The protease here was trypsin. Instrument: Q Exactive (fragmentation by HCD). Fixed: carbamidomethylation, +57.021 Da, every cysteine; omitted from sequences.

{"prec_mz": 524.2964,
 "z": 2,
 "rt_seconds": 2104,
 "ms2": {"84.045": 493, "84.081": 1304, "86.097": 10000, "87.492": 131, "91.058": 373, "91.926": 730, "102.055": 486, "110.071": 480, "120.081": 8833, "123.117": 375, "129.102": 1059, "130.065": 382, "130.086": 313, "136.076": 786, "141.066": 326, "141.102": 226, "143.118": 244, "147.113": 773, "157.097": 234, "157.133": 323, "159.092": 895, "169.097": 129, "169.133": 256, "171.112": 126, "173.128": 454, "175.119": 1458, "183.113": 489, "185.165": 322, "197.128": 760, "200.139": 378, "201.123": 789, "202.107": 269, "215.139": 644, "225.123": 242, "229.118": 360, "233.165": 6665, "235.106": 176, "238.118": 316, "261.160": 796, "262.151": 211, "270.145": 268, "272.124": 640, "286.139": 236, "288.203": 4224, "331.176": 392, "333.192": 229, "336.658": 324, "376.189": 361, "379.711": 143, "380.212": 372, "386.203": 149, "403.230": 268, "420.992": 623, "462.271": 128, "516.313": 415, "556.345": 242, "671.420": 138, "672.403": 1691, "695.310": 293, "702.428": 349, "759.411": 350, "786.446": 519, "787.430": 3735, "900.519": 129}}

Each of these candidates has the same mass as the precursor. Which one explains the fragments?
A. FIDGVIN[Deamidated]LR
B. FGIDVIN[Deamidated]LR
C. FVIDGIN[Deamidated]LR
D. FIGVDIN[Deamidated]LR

A

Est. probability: 0.99
Fragment assignments: 175.119 [y1+]; 288.203 [y2+]; 403.230 [y3+]; 516.313 [y4+]; 672.403 [y6+]; 787.430 [y7+]; 900.519 [y8+]; 261.160 [b2+]; 376.189 [b3+]; 386.203 [y3-NH3+]; 233.165 [a2+]; 129.102 [internal GV-CO]; 157.097 [internal GV]; 201.123 [internal ID-CO]; 229.118 [internal ID]; 272.124 [internal DGV]; 286.139 [internal IDG]; 86.097 [imm(L/I)]; 120.081 [imm(F)]